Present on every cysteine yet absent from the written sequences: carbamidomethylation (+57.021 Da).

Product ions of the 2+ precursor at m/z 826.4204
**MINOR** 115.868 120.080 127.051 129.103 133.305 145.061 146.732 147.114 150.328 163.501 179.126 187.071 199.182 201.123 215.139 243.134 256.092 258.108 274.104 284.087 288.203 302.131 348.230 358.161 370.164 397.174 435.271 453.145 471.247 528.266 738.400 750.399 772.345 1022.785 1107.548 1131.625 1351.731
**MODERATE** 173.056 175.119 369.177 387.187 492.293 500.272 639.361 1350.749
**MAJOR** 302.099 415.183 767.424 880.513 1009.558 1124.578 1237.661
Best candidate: N[Deamidated]GEILDEIQFGFLR
Conf.: near certain
Modified residues: deamidation on N1; Mass error: +0.6 ppm; Backbone bonds with an ion: 12 of 13; Residues whose order the peaks leave open: N1-G2
Annotated peaks: 1124.58 = y9 | 302.10 = b3 | 1237.66 = y10 | 767.42 = y6 | 880.51 = y7 | 415.18 = b4 | 1009.56 = y8 | 639.36 = y5 | 387.19 = a4 | 173.06 = b2 | 492.29 = y4 | 175.12 = y1 | 500.27 = a5 | 1350.75 = y11 | 397.17 = b4-H2O | 274.10 = a3 | 358.16 = LDE internal | 528.27 = b5 | 772.35 = b7 | 750.40 = y6-NH3 | 1107.55 = y9-NH3 | 288.20 = y2 | 243.13 = EI internal | 471.25 = EILD internal | 284.09 = b3-H2O | 187.07 = GE internal | 215.14 = EI-CO internal | 145.06 = a2 | 435.27 = y3 | 120.08 = F immonium

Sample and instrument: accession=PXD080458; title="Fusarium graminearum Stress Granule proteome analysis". Sample source (organism): Fusarium graminearum. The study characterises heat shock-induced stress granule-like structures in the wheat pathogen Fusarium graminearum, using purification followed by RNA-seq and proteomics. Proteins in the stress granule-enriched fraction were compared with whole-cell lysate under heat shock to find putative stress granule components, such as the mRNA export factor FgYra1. Stress granule-enriched fraction separated by SDS-PAGE; bands excised and trypsin digested; EASY-nLC-1000 with PepMap C18, 90 min gradient; Q Exactive, positive mode, data-dependent top-10 HCD. Experimental condition: extract: stress granule-enriched fraction. Proteolytic enzyme: trypsin. Instrument of acquisition: Q Exactive.